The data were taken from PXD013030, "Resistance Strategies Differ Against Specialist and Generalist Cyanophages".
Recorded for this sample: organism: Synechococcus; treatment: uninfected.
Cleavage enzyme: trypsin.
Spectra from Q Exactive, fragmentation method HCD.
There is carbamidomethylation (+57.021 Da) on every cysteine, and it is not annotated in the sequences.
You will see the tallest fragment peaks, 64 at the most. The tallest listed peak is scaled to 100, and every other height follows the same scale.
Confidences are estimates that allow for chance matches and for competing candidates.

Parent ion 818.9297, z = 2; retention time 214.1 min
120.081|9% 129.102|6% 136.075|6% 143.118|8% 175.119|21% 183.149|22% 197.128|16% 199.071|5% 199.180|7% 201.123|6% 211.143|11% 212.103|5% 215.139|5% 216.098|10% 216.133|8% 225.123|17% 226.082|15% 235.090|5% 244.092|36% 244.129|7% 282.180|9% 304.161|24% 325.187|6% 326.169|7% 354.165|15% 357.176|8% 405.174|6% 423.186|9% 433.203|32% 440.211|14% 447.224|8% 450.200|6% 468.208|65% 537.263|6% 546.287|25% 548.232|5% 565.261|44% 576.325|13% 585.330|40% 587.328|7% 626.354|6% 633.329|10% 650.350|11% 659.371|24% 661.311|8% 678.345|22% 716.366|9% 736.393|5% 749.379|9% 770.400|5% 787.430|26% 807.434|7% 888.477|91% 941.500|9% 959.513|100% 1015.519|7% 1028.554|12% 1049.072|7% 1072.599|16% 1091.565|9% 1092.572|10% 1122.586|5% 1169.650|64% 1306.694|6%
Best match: [Gln->pyro-Glu]-QLENPLATQLLEER
Est. probability: 0.99
Backbone bonds with an ion: 12 of 13; Observed mass: 1635.845 Da
Fragment ions:
* 175.119 = y1+
* 183.149 = internal-PL-CO
* 197.128 = a2+
* 211.143 = internal-PL
* 212.103 = internal-NP
* 216.098 = internal-EN-CO
* 225.123 = b2+
* 226.082 = internal-EN-H2O
* 244.092 = internal-EN
* 282.180 = internal-PLA
* 304.161 = y2+
* 325.187 = internal-NPL
* 326.169 = a3+
* 354.165 = b3+
* 357.176 = internal-LEN
* 433.203 = y3+
* 440.211 = a4+
* 450.200 = b4-H2O+
* 468.208 = b4+
* 537.263 = a5+
* 546.287 = y4+
* 548.232 = b5-NH3+
* 565.261 = b5+
* 576.325 = y10-H2O++
* 585.330 = y10++
* 650.350 = a6+
* 659.371 = y5+
* 678.345 = b6+
* 749.379 = b7+
* 770.400 = y6-NH3+
* 787.430 = y6+
* 888.477 = y7+
* 941.500 = y8-H2O+
* 959.513 = y8+
* 1072.599 = y9+
* 1091.565 = b10+
* 1092.572 = b10+ iso1
* 1169.650 = y10+